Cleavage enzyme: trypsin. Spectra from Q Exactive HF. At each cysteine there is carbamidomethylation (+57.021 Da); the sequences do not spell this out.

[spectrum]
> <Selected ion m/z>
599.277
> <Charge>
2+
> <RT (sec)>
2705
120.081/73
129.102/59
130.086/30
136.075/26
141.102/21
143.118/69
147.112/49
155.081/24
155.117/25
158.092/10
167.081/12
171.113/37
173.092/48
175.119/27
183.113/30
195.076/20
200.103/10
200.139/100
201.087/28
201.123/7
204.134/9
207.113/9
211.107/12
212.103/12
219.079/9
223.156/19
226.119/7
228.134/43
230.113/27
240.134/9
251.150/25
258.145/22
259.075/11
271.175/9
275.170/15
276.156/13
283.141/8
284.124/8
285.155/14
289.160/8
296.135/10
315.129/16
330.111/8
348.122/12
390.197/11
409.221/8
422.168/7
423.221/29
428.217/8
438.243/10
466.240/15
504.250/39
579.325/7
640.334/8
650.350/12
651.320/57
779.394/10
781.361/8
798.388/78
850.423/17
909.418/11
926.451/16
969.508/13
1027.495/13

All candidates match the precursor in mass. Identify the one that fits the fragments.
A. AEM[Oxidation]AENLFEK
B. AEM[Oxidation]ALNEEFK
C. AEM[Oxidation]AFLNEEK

A (AEM[Oxidation]AENLFEK).

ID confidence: 0.99
Peak annotations:
mz,ion
120.081,immonium F
129.102,y1-H2O
130.086,y1-NH3
147.112,y1
173.092,a2
201.087,b2
258.145,y2-H2O
276.156,y2
284.124,b3-CH4SO
315.129,AEN internal
330.111,b3-H2O
348.122,b3
390.197,y6++
423.221,y3
428.217,AENL internal
650.350,y5
779.394,y6
850.423,y7
Probable second peptide in the scan: VATQFFSQGGR (2+), giving b2 171.113, y1 175.119, y3 289.160, y5 504.250, y6 651.320, y7 798.388, y8 926.451, y9 1027.495